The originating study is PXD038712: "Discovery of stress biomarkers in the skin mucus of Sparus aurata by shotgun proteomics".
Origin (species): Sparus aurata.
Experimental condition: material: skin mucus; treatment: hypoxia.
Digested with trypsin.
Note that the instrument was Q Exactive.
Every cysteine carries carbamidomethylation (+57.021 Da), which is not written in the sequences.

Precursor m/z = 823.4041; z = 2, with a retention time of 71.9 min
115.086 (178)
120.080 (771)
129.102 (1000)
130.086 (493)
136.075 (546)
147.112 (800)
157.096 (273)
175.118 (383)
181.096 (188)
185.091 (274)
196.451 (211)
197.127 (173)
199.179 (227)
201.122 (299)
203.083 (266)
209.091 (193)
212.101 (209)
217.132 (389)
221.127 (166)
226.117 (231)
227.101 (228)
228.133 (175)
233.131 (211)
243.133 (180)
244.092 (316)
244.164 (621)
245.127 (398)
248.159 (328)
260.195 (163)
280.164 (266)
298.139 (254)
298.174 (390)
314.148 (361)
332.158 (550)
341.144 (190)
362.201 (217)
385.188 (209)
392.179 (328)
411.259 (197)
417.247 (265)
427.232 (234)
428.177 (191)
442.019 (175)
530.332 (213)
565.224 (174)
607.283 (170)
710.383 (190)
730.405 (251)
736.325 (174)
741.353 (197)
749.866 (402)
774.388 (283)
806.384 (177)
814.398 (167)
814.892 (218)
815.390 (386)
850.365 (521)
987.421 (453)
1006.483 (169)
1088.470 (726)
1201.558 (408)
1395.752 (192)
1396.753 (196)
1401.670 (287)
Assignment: FPSLLTHNENMNTK, 0.99
Modifications: none | Error: +0.4 ppm | Intensity explained: 58% | Source protein: Ribosomal protein (RPL10A, A0A671YH18)
Explained peaks: 147.112 y1 +K; 248.159 y2 +T; 362.201 y3 +N; 607.283 y5 +NM; 736.325 y6 +E; 850.365 y7 +N; 987.421 y8 +H; 1088.470 y9 +T; 1201.558 y10 +L; 1401.670 y12 +SL; 749.866 y13(2+) +P; 245.127 b2 +FP; 332.158 b3 +S; 129.102 y1-H2O; 130.086 y1-NH3; 314.148 b3-H2O; 427.232 b4-H2O; 217.132 a2; 814.398 parent-H2O(2+); 814.892 parent-NH3(2+); 157.096 int PS-CO; 185.091 int PS; 201.122 int SL; 244.092 int NE; 280.164 int PSL-H2O; 298.174 int PSL; 411.259 int PSLL; 120.080 immonium F; 815.390 parent-NH3(2+) isotope